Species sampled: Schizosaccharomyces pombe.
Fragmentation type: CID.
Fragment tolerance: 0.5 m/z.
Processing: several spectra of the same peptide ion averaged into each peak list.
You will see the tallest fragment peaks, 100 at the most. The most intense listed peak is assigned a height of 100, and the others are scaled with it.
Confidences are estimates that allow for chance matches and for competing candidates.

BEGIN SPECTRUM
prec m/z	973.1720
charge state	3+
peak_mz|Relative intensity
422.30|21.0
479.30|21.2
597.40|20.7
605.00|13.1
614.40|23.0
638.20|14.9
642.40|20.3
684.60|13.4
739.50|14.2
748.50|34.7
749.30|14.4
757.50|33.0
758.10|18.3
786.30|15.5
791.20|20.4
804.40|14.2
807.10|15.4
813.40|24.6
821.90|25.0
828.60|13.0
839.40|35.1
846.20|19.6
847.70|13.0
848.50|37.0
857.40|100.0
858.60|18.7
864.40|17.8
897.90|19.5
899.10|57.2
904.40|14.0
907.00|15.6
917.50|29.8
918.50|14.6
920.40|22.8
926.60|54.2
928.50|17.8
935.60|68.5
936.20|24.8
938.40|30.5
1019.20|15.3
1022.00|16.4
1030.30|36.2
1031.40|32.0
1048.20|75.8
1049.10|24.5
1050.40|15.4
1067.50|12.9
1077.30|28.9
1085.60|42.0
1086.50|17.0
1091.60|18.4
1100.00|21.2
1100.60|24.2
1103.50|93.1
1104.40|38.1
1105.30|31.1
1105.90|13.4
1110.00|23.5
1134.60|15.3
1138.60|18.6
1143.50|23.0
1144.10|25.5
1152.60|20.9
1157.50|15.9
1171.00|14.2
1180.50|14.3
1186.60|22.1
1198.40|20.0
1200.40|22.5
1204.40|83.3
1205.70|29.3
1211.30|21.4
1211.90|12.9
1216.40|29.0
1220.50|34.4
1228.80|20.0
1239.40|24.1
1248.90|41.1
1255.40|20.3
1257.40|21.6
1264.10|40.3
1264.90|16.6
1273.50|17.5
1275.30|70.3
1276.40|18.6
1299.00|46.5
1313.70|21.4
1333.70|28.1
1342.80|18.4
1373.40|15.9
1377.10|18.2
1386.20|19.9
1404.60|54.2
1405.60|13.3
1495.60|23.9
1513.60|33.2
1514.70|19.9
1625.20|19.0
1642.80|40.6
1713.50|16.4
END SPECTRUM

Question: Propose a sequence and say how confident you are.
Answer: C[Carbamidomethyl]LVQLSYAIGVAEPLSIFVNTYGTSSK (confidence 0.99)

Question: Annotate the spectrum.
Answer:
m/z 479.30: y5
m/z 757.50: y14++
m/z 821.90: y15++
m/z 846.20: b7-H2O
m/z 857.40: y8 or y16++
m/z 864.40: b7
m/z 899.10: b17-H2O++
m/z 907.00: y17++
m/z 935.60: y18++
m/z 1048.20: b9
m/z 1049.10: b9 isotope
m/z 1103.50: y10
m/z 1104.40: y10 isotope
m/z 1138.60: b21++
m/z 1152.60: y22++
m/z 1198.40: y11-H2O
m/z 1204.40: b11
m/z 1216.40: y11
m/z 1220.50: b22++
m/z 1248.90: b23++
m/z 1273.50: y24++
m/z 1275.30: b12
m/z 1276.40: b12 isotope
m/z 1299.00: b24++
m/z 1333.70: b25-H2O++
m/z 1342.80: b25++
m/z 1386.20: b26++
m/z 1404.60: b13
m/z 1405.60: b13 isotope
m/z 1513.60: y14
m/z 1514.70: y14 isotope
m/z 1642.80: y15

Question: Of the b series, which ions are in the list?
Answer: b7, b9, b11, b12, b13, b21, b22, b23, b24, b25 and b26.

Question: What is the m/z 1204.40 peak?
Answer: m/z 1204.40 is identified as b11, representing the first 11 residues (CLVQLSYAIGV), charge 1+.

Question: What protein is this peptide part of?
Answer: S-adenosylmethionine synthase (sam1, O60198), residues 301 to 327.

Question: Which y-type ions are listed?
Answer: y5, y10, y11, y14, y15, y17, y18, y22 and y24.